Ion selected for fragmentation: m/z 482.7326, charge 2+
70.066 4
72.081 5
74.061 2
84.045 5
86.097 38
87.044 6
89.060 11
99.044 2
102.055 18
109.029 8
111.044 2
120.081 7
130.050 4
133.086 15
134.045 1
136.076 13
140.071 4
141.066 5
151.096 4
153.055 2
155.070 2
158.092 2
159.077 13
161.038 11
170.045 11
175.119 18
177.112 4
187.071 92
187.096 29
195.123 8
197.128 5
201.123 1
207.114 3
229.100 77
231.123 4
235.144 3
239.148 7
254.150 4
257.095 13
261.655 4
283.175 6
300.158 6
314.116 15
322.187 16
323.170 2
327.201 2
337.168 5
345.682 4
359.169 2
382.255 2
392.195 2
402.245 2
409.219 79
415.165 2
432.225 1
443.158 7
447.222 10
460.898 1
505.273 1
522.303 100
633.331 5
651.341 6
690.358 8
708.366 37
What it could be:
- C[+39.9949]IGELSFR, likely
Precursor neutral mass: 963.451 Da
Marked peaks:
| m/z | ion |
|---|---|
| 84.05 | Imm-E-H2O |
| 86.10 | Imm-L/I |
| 102.06 | Imm-E |
| 120.08 | Imm-F |
| 158.09 | y1-NH3 |
| 159.08 | GE-CO internal |
| 175.12 | y1 |
| 187.07 | GE internal |
| 201.12 | LS internal |
| 229.10 | a2 |
| 257.10 | b2 |
| 261.66 | y4²⁺ |
| 300.16 | IGE internal |
| 314.12 | b3 |
| 322.19 | y2 |
| 345.68 | y6-H2O²⁺ |
| 392.20 | y3-NH3 |
| 409.22 | y3 |
| 415.17 | a4 |
| 443.16 | b4 |
| 505.27 | y4-NH3 |
| 522.30 | y4 |
| 633.33 | y5-H2O |
| 651.34 | y5 |
| 690.36 | y6-H2O |
| 708.37 | y6 |

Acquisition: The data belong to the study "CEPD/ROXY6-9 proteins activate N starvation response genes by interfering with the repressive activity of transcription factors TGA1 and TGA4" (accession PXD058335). Sample source (organism): Arabidopsis thaliana. Sample details: strain: Col-0; material: root; treatment: biotin 150 µM, 1 h; extract: streptavidin pull-down of biotinylated proteins. Proteolysis: trypsin. The instrument used was Q Exactive HF. The peak lists were processed by MaxQuant, which moves fragments of known charge to their 1+ m/z.